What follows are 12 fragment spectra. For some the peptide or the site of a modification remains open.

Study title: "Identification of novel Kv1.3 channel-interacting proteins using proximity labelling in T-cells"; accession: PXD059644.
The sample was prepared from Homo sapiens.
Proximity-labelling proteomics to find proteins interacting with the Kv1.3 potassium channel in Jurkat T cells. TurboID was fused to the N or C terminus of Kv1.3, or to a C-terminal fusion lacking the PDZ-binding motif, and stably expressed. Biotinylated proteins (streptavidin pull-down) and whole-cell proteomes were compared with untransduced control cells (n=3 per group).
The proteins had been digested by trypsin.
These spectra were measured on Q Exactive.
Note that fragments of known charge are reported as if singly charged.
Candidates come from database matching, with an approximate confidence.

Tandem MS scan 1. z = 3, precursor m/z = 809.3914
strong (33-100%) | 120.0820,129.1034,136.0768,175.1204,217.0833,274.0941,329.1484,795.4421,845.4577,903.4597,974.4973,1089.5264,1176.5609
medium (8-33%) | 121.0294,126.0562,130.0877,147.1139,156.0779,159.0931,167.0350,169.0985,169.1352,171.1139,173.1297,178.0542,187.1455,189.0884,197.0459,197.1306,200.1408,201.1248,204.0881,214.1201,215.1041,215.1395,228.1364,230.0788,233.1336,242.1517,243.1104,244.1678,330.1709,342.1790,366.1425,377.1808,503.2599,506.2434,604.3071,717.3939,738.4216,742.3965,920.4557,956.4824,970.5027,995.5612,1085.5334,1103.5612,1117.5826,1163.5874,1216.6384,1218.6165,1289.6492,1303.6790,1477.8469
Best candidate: SSEEMIKSELATFDLSVQGSHK selected as M+3
Certainty: 75%
Close rivals: another sequence or form, 25%
Fragment matches: 120.0820 = Imm-F; 129.1034 = y1-H2O; 147.1139 = y1; 970.5027 = y9; 1289.6492 = y12; 130.0877 = y1-NH3; 1218.6165 = y11; 1117.5826 = y10; 742.3965 = y7

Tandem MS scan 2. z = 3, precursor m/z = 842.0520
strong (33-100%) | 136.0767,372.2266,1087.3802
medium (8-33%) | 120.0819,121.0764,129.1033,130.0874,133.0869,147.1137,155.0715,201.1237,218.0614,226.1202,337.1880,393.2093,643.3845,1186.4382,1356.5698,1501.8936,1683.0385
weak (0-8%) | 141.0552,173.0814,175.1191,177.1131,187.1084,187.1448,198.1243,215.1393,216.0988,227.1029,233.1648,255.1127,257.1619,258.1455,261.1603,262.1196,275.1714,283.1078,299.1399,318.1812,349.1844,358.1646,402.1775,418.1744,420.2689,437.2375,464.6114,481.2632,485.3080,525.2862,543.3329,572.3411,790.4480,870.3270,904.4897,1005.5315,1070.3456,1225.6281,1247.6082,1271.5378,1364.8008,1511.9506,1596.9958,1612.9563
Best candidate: GC(+57.02)DNNFIEDVLGYTNFASIPQK plus a sodium ion in place of a proton (+21.982 Da), site not determined
Certainty: 90%
Organism: Homo sapiens
Fragment matches: 372.2266 = y3; 1087.3802 = b9; 136.0767 = Imm-Y; 120.0819 = Imm-F; 226.1202 = int PQ; 643.3845 = y6; 147.1137 = y1; 1186.4382 = b10; 129.1033 = y1-H2O; 218.0614 = b2; 130.0874 = y1-NH3; 1356.5698 = b12; 201.1237 = int SI; 1070.3456 = b9-NH3; 1225.6281 = y11; 258.1455 = y2-NH3; 1005.5315 = y9; 572.3411 = y5; 485.3080 = y4; 233.1648 = int FI-CO; 216.0988 = int TN; 262.1196 = int NF; 198.1243 = int PQ-CO; 904.4897 = y8; 275.1714 = y2; 257.1619 = y2-H2O; 790.4480 = y7; 261.1603 = int FI

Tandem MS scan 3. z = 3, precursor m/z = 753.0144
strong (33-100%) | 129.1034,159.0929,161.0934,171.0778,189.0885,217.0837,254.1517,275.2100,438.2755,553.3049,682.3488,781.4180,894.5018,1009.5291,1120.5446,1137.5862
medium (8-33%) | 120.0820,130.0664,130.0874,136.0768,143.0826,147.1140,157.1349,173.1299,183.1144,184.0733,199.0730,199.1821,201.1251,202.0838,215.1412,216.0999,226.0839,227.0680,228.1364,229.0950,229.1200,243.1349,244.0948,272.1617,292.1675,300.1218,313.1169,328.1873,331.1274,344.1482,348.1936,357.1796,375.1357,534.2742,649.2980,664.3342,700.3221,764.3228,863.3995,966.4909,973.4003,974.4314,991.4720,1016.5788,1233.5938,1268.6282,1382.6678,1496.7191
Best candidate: TSQ(+0.98)NSELNNMQDLVEDYKK
Certainty: 60%
Close rivals: TSQN(+0.98)SELNNMQDLVEDYKK, 30%
Positional isomers that this scan does not fully resolve.
Organism: Homo sapiens
Fragment matches for the leading candidate: 129.1034 = y1-H2O; 1009.5291 = y8; 161.0934 = a2; 682.3488 = y5; 781.4180 = y6; 189.0885 = b2; 438.2755 = y3; 894.5018 = y7; 171.0778 = b2-H2O; 1137.5862 = y9; 553.3049 = y4; 217.0837 = int SQ(+0.98); 275.2100 = y2; 1268.6282 = y10; 292.1675 = int YK; 136.0768 = Imm-Y; 199.0730 = int SQ(+0.98)-H2O; 331.1274 = int SQ(+0.98)N; 147.1140 = y1; 300.1218 = b3-H2O; 244.0948 = int Q(+0.98)N; 344.1482 = int VED; 201.1251 = int DL-CO; 313.1169 = int SQ(+0.98)N-H2O; 202.0838 = int NS; 229.1200 = int DL; 664.3342 = y5-H2O; 130.0874 = y1-NH3; 1382.6678 = y11; 229.0950 = int NN; 228.1364 = int LN; 357.1796 = int ELN; 375.1357 = int MQD; 215.1412 = int EL-CO; 328.1873 = int DLV; 1496.7191 = y12; 184.0733 = int NS-H2O; 216.0999 = int Q(+0.98)N-CO; 243.1349 = int EL

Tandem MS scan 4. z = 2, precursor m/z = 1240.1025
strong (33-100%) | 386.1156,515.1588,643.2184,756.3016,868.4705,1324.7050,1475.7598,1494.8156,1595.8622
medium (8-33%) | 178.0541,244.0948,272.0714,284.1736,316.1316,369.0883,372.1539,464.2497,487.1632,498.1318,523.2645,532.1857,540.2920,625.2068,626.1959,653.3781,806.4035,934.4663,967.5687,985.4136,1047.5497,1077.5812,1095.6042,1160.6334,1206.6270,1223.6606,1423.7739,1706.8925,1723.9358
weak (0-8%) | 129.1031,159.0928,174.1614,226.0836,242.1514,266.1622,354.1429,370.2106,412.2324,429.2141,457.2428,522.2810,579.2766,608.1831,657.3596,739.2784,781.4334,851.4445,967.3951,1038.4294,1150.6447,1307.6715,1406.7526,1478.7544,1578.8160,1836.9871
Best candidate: C(+57.02)Q(-17.03)NEQLQTAVTQQVSQIQQHK
Certainty: 50%
Close rivals: C(+57.02)QN(-17.03)EQLQTAVTQQVSQIQQHK, 25%; another sequence or form, 25%
Positional isomers that this scan does not fully resolve.
Fragment matches for the leading candidate: 515.1588 = b4; 1324.7050 = y11; 756.3016 = b6; 868.4705 = y7; 1595.8622 = y14; 643.2184 = b5; 386.1156 = b3; 1494.8156 = y13; 1423.7739 = y12; 540.2920 = y4; 1706.8925 = y15-NH3; 244.0948 = int NE; 626.1959 = b5-NH3; 653.3781 = y5; 284.1736 = y2; 1206.6270 = y10-NH3; 1047.5497 = y18^2; 498.1318 = b4-NH3; 1223.6606 = y10; 372.1539 = int NEQ; 487.1632 = a4; 272.0714 = b2; 369.0883 = b3-NH3; 1095.6042 = y9; 1077.5812 = y9-H2O; 523.2645 = y4-NH3; 1723.9358 = y15; 625.2068 = b5-H2O; 985.4136 = b8; 967.3951 = b8-H2O; 129.1031 = y1-H2O; 1038.4294 = b9-H2O; 1307.6715 = y11-NH3; 522.2810 = y4-H2O; 739.2784 = b6-NH3; 781.4334 = y6; 354.1429 = int NEQ-H2O; 266.1622 = y2-H2O; 370.2106 = int QLQ; 412.2324 = y3; 1406.7526 = y12-NH3; 457.2428 = int VTQQ; 226.0836 = int Q(-17.03)N; 242.1514 = int QL; 851.4445 = y7-NH3

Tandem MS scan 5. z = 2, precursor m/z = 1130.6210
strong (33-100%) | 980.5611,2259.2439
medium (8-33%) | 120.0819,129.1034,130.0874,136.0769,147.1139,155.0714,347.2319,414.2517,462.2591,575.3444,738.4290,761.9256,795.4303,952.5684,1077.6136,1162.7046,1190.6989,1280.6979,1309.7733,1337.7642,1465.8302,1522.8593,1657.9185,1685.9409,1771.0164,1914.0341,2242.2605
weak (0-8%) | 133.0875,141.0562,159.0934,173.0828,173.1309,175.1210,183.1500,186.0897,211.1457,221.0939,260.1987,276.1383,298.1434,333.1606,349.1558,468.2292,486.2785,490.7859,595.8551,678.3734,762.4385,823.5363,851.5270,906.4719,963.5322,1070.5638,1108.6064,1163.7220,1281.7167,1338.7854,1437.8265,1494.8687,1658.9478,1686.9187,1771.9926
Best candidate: VGTRPINLEPIFQGYIDSLK
Certainty: 99%
Calculated monoisotopic mass: 2259.2263 Da; Error: +0.5 ppm; Organism: Homo sapiens
Fragment matches: 980.5611 = b9; 1190.6989 = b11; 1522.8593 = b14; 347.2319 = y3; 462.2591 = y4; 1914.0341 = b17; 147.1139 = y1; 136.0769 = Imm-Y; 1162.7046 = a11; 120.0819 = Imm-F; 1077.6136 = b10; 952.5684 = a9; 1465.8302 = b13; 129.1034 = a2; 1337.7642 = b12; 1280.6979 = y11; 575.3444 = y5; 761.9256 = b14^2; 795.4303 = y7; 130.0874 = y1-NH3; 1309.7733 = a12; 738.4290 = b7; 414.2517 = b4; 260.1987 = y2; 183.1500 = int PI-CO; 1070.5638 = y9; 211.1457 = int PI; 1437.8265 = a13; 276.1383 = int FQ; 333.1606 = int FQG; 595.8551 = b11^2; 906.4719 = y8-NH3; 486.2785 = int PIFQ; 349.1558 = int QGY; 221.0939 = int GY; 186.0897 = int QG; 963.5322 = b9-NH3

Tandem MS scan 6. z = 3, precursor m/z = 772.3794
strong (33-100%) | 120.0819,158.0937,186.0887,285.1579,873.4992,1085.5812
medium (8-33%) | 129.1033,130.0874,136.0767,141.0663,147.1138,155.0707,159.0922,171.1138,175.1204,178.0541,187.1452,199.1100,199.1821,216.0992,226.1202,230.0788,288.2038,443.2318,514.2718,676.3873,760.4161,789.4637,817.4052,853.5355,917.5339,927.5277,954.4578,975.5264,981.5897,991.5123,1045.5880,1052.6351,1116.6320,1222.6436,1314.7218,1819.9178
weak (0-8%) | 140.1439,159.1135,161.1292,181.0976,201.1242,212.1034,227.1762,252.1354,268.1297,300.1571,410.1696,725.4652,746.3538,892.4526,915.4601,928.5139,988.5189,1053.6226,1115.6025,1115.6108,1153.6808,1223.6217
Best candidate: NAVFSVGGDVM(+15.99)HPDIPNNFLR
Certainty: 90%
Calculated monoisotopic mass: 2314.1165 Da; Error: -0.0 ppm; Organism: Homo sapiens
Fragment matches: 1085.5812 = y9; 285.1579 = b3; 873.4992 = y7; 186.0887 = b2; 120.0819 = Imm-F; 158.0937 = a2; 760.4161 = y6; 175.1204 = y1; 230.0788 = int GGD; 171.1138 = int AV; 1222.6436 = y10; 288.2038 = y2; 1819.9178 = y17-CH4SO; 212.1034 = int PN; 268.1297 = b3-NH3

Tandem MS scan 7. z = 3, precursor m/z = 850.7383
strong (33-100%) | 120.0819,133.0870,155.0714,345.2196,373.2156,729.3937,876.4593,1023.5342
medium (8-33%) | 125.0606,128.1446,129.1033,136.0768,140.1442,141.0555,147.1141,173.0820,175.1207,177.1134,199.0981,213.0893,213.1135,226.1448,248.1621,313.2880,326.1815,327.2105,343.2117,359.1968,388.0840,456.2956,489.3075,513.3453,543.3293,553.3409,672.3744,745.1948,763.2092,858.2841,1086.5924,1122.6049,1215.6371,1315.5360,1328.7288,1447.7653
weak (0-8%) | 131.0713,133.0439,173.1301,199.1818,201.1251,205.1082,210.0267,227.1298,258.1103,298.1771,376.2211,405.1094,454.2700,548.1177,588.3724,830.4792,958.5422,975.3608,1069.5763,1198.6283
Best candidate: C(+39.99)EDC(+57.02)QSLVKPDIVFFGESLPAR
Certainty: 70%
Close rivals: another sequence or form, 30%
Fragment matches: 120.0819 = Imm-F; 729.3937 = y7; 1023.5342 = y9; 876.4593 = y8; 745.1948 = b6-H2O; 343.2117 = y3; 543.3293 = y5; 326.1815 = y3-NH3; 1315.5360 = b11; 763.2092 = b6; 1122.6049 = y10; 858.2841 = b7-H2O; 1447.7653 = y13; 175.1207 = y1; 213.0893 = int PD; 672.3744 = y6; 456.2956 = y4; 388.0840 = b3; 548.1177 = b4; 454.2700 = int KPDI; 173.1301 = int SL-CO; 201.1251 = int SL; 975.3608 = b8; 298.1771 = int SLP; 405.1094 = int EDC(+57.02); 133.0439 = Imm-C(cam)

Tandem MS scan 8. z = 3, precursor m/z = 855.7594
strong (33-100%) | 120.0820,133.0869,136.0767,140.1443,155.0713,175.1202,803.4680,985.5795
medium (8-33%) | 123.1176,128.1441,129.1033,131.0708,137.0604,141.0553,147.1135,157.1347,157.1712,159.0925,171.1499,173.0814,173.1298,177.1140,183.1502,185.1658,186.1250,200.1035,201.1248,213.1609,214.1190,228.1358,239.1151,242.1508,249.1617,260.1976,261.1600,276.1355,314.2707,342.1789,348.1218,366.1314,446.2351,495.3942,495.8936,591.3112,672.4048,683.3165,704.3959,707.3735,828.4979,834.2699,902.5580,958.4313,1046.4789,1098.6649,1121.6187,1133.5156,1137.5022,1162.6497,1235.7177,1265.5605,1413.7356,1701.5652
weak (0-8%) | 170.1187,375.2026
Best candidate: DSYLTHC(+57.02)FLQHLM(+15.99)VVLSSLER selected as M+1
Certainty: 90%
Calculated monoisotopic mass: 2563.2563 Da; Organism: Homo sapiens
Fragment matches: 136.0767 = Imm-Y; 120.0820 = Imm-F; 175.1202 = y1; 803.4680 = y7; 348.1218 = b3-H2O; 704.3959 = y6; 1235.7177 = y11-CH4SO; 1265.5605 = b10; 591.3112 = y5; 366.1314 = b3; 1162.6497 = y10; 1137.5022 = b9

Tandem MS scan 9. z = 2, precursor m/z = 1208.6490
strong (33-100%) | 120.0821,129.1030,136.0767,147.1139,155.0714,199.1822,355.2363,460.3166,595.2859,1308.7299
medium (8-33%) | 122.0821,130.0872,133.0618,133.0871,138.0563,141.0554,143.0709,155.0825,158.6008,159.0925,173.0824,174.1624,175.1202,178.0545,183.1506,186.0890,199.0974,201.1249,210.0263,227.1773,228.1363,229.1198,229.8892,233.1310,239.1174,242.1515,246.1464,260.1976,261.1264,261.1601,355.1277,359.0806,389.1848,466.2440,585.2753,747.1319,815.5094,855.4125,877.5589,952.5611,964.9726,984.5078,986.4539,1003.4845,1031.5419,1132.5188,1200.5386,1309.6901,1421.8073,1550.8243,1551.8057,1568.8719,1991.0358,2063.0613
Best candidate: IIQAN(+0.98)GYSFINIEHGQAVSLLK
Certainty: 90%
Calculated monoisotopic mass: 2415.2798 Da; Error: +1.5 ppm; Organism: Homo sapiens
Fragment matches: 120.0821 = Imm-F; 136.0767 = Imm-Y; 199.1822 = a2; 129.1030 = y1-H2O; 1308.7299 = y12; 147.1139 = y1; 355.2363 = b3; 460.3166 = y4; 227.1773 = b2; 952.5611 = y9; 815.5094 = y8; 260.1976 = y2; 130.0872 = y1-NH3; 1991.0358 = y18; 1421.8073 = y13; 1568.8719 = y14; 1031.5419 = y19^2

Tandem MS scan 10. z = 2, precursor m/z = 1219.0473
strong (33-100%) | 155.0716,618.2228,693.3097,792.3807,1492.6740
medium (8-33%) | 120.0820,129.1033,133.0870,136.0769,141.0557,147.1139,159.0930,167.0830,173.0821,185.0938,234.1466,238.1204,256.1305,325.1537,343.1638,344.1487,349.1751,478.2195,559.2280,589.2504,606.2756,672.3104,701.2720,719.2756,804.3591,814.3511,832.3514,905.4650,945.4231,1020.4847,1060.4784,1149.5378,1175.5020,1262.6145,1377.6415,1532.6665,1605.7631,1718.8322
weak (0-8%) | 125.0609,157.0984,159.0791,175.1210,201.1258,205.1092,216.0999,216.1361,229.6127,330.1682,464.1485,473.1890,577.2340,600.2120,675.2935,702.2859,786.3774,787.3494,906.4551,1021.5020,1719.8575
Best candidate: PSASC(+57.02)DTLLDDIEDIVSQEDSK
Certainty: 99%
Calculated monoisotopic mass: 2436.0850 Da; Error: -2.0 ppm; Organism: Homo sapiens
Fragment matches: 693.3097 = y6; 792.3807 = y7; 1492.6740 = y13; 618.2228 = b6; 234.1466 = y2; 238.1204 = b3-H2O; 1605.7631 = y14; 701.2720 = b7-H2O; 1020.4847 = y9; 1175.5020 = b11; 814.3511 = b8-H2O; 185.0938 = b2; 905.4650 = y8; 1149.5378 = y10; 804.3591 = a8; 478.2195 = y4; 1532.6665 = b14; 606.2756 = y5; 832.3514 = b8; 343.1638 = b4; 1377.6415 = y12; 167.0830 = b2-H2O; 349.1751 = y3; 589.2504 = y5-NH3; 256.1305 = b3; 1262.6145 = y11; 1718.8322 = y15; 129.1033 = y1-H2O; 1060.4784 = b10; 344.1487 = int LDD; 325.1537 = b4-H2O; 719.2756 = b7; 147.1139 = y1; 675.2935 = y6-H2O; 157.0984 = a2; 216.0999 = int SQ; 473.1890 = int DDIE; 464.1485 = int SC(+57.02)DT; 330.1682 = int DTL; 159.0791 = int SA; 216.1361 = y2-H2O; 600.2120 = b6-H2O

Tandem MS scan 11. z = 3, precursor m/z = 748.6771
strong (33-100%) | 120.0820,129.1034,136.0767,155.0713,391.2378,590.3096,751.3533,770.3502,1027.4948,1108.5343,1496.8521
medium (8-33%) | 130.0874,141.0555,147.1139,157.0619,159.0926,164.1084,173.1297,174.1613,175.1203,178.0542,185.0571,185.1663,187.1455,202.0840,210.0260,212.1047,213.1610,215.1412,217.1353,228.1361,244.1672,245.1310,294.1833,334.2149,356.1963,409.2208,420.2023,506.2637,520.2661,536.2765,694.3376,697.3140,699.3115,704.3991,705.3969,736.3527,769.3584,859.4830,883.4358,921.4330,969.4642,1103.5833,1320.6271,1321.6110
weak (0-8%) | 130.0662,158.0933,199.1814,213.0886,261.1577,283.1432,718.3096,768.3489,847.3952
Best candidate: SNNTQELHPDPFQTEDPFK
Certainty: 90%
Calculated monoisotopic mass: 2243.0131 Da; Error: -1.6 ppm; Organism: Homo sapiens
Fragment matches: 1108.5343 = y9; 391.2378 = y3; 120.0820 = Imm-F; 129.1034 = y1-H2O; 147.1139 = y1; 202.0840 = b2; 1320.6271 = y11; 769.3584 = b7-H2O; 130.0874 = y1-NH3; 185.0571 = b2-NH3; 506.2637 = y4; 294.1833 = y2; 736.3527 = y6; 718.3096 = int PFQTED; 847.3952 = y7-NH3

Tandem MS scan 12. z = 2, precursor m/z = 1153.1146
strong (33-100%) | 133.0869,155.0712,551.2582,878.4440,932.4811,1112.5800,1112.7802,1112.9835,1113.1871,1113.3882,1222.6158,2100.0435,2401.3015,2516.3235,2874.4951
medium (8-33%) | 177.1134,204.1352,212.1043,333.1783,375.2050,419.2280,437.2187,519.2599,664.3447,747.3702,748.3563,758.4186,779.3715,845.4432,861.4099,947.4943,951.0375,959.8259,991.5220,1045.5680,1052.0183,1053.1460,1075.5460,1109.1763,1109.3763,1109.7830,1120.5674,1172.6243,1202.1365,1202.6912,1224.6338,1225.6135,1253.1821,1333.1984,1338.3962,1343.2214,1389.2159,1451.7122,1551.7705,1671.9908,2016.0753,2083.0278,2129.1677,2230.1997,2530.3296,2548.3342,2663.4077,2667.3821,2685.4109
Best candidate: LPEGVPQPARM(+15.99)PYISDKHPR selected as M+1
Certainty: 50%
Close rivals: AGAALGFGTDNVILIKC(+57.02)NERGK selected as M+1, 15%; another sequence or form, 35%
More than one sequence is compatible with the scan.
Fragment matches for the leading candidate: 1112.5800 = y9; 1045.5680 = b10